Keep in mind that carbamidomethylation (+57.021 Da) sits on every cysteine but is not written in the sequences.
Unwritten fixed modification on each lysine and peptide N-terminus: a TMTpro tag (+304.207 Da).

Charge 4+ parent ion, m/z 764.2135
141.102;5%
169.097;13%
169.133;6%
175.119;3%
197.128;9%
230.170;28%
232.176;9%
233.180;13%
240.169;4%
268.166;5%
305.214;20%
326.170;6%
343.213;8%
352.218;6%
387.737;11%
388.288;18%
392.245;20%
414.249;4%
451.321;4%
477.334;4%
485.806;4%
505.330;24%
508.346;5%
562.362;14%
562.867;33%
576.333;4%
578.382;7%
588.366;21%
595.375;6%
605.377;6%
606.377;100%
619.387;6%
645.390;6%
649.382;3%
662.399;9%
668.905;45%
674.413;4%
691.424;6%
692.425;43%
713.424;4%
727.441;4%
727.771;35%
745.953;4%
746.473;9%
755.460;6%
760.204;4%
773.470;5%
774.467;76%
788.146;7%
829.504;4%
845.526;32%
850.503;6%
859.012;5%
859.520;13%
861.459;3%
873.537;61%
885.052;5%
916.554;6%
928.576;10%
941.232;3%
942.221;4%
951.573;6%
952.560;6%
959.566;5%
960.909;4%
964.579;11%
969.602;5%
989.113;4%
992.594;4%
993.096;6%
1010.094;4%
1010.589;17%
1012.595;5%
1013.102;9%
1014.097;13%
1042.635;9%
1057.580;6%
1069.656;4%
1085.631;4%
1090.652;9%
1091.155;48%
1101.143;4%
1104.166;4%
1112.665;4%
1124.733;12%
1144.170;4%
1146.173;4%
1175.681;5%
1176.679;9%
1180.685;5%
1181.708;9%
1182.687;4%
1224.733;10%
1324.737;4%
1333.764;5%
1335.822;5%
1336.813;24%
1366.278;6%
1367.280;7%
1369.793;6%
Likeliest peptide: SLTPAVPVESKPDKPSGK (very high)
Modifications: only the fixed ones; Elemental formula: C113[13C]28H237N25[15N]8O39; Mass error: -1.0 ppm; Cleavages seen: 15 of 17; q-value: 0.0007; From protein: Calpastatin (CAST, P20810); Position in protein: 133-150; Measured neutral mass: 3052.825 Da; Order not fixed by the main ion series: P4-A5, P12-D13
Labelled peaks:
- PA-28 internal, 141.102
- PA internal, 169.097
- VP-28 internal, 169.133
- VP internal, 197.128
- PAV internal, 268.166
- intact tag, 305.214
- PVE internal, 326.170
- b1, 392.245
- y1, 451.321
- a2, 477.334
- b2, 505.330
- y2, 508.346
- y5^2, 562.867
- a3, 578.382
- b3-18, 588.366
- y3, 595.375
- b3, 606.377
- y9^3, 619.387
- KPD internal, 645.390
- ESK internal, 649.382
- y10^3, 662.399
- y7^2, 668.905
- y4-18, 674.413
- y4, 692.425
- y12^3, 727.771
- a5, 746.473
- b5, 774.467
- b14^3, 788.146
- y16^3, 850.503
- b11^2, 859.520
- b6, 873.537
- y8^2, 885.052
- y9^2, 928.576
- y10^2, 993.096
- y11^2, 1042.635
- b8, 1069.656
- y12^2, 1091.155
- y5, 1124.733
- b9-18, 1180.685
- b14^2, 1181.708
- y15^2, 1224.733
- y7, 1336.813

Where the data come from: Organism: Homo sapiens. Experimental condition: run type: fraction series; material: spinal cord tissue; extract: high-pH reversed-phase peptide fraction; fraction: 23. The digesting enzyme was trypsin. Instrument used: Orbitrap Astral. Fragmentation used: HCD.